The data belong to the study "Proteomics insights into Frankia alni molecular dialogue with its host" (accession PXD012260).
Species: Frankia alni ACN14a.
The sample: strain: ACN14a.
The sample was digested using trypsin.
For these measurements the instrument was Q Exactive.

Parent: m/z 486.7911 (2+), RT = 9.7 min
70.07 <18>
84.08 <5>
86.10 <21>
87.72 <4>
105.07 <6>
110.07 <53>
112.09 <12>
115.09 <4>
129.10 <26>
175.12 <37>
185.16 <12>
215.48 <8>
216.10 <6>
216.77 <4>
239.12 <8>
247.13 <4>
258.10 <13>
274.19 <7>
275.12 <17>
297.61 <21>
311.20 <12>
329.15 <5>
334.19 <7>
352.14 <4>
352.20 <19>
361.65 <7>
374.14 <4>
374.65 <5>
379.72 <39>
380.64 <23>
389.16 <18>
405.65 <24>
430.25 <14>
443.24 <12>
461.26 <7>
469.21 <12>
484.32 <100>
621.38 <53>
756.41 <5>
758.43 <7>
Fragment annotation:
175.12 → y1
484.32 → y4
621.38 → y5
311.20 → y5²⁺
379.72 → y6²⁺
430.25 → y7²⁺
352.20 → b3
334.19 → b3-H2O
239.12 → int(TH)
247.13 → int(HH-CO)
275.12 → int(HH)
70.07 → P immonium
86.10 → L/I immonium
110.07 → H immonium
112.09 → R-NH3 immonium
Potential peptides:
#1 ITHHPVLR (prob. 99%)
Molecular formula: C44H73N15O10
Share of listed intensity explained: 62%
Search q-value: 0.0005
Protein match: Golgi phosphoprotein 3 (GPP34) (FRAAL4814, Q0RGD3)
Position in protein: 119-126
Species: Frankia alni
Order not shown by the fragments: P5-L7